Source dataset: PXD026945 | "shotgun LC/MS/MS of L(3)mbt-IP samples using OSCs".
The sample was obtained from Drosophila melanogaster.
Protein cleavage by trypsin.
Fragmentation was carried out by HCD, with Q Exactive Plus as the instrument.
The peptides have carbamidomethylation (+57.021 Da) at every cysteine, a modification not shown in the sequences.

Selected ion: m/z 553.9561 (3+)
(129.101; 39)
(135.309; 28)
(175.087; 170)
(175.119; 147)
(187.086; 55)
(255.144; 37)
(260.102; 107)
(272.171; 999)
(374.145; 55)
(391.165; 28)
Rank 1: WMQLGCRGLAKSPR (45%)
Observed mass: 1658.846 Da
Peak identities: y1 175.12, y2-NH3 255.14, y2 272.17